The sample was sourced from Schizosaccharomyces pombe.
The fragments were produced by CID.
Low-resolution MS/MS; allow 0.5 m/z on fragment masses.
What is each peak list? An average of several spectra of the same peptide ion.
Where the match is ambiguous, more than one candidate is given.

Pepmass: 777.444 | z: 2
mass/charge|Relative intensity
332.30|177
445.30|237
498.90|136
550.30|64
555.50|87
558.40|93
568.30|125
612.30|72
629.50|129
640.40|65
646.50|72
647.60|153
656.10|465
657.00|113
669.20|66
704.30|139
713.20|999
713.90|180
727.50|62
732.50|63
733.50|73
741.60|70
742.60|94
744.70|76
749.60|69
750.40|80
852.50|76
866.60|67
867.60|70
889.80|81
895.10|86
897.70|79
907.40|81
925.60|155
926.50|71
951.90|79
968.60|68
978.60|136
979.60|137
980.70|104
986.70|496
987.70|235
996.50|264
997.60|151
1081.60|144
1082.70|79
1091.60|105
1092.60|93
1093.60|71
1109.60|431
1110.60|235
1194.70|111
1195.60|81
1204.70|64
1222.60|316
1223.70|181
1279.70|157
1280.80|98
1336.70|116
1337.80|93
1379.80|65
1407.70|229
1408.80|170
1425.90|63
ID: ENPARPFLAILGGAK
Estimated probability: 0.99
Formula: C71H116N20O19; Calculated mass: 1552.8726 Da; Intensity explained: 77%; Cleavages seen: 12 of 14; Taxon: Schizosaccharomyces pombe
Annotated peaks:
332.30 y4
445.30 y5
558.40 y6
629.50 y7
742.60 y8
889.80 y9
986.70 y10
656.10 y13++
713.20 y14++
568.30 b5
925.60 b8
996.50 b9
498.90 b9++
1109.60 b10
555.50 b10++
1222.60 b11
1279.70 b12
640.40 b12++
1336.70 b13
1407.70 b14
612.30 y7-NH3
550.30 b5-H2O
907.40 b8-H2O
978.60 b9-H2O
979.60 b9-NH3
1091.60 b10-H2O
1204.70 b11-H2O
1081.60 a10
1194.70 a11
1379.80 a14
926.50 b8 isotope
980.70 b9-NH3 isotope
987.70 y10 isotope
997.60 b9 isotope
1110.60 b10 isotope
1223.70 b11 isotope
1280.80 b12 isotope
1337.80 b13 isotope
1408.80 b14 isotope